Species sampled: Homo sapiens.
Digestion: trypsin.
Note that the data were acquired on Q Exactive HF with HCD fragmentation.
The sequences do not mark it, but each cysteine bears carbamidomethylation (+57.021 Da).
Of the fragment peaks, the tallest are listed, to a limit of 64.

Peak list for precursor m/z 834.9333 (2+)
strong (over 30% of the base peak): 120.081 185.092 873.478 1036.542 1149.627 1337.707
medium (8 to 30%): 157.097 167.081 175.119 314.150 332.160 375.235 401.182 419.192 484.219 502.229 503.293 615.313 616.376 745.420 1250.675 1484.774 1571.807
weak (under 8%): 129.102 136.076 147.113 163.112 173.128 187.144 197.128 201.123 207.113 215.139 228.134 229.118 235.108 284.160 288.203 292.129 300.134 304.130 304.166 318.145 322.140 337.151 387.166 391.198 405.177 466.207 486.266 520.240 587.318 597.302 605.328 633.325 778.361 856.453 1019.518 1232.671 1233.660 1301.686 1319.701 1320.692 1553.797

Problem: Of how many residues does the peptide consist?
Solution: 14 residues long.

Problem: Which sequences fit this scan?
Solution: PSFSTIYQELQSIR, probability 99%

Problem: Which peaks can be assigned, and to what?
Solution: imm(F) = 120.081; imm(Y) = 136.076; a2 = 157.097; b2-18 = 167.081; internal-SI-28 = 173.128; y1 = 175.119; b2 = 185.092; internal-TI-28 = 187.144; internal-TI-18 = 197.128; internal-SI = 201.123; internal-SF-28 = 207.113; internal-TI = 215.139; internal-SF = 235.108; y2 = 288.203; internal-YQ = 292.129; internal-SFS-18 = 304.130; a3 = 304.166; b3-18 = 314.150; internal-SFS = 322.140; b3 = 332.160; y3 = 375.235; a4 = 391.198; b4-18 = 401.182; b4 = 419.192; y4-17 = 486.266; b5-18 = 502.229; y4 = 503.293; b5 = 520.240; a6 = 605.328; b6-18 = 615.313; y5 = 616.376; b6 = 633.325; y6 = 745.420; y7-17 = 856.453; y7 = 873.478; y8-17 = 1019.518; y8 = 1036.542; y9 = 1149.627; y10-18 = 1232.671; y10 = 1250.675; y11-18 = 1319.701; y11 = 1337.707; y12 = 1484.774; y13-18 = 1553.797; y13 = 1571.807

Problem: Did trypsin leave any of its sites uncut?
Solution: No, none.

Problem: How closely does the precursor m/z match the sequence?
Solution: The m/z should be 834.9332 in theory, so the error is +0.1 ppm.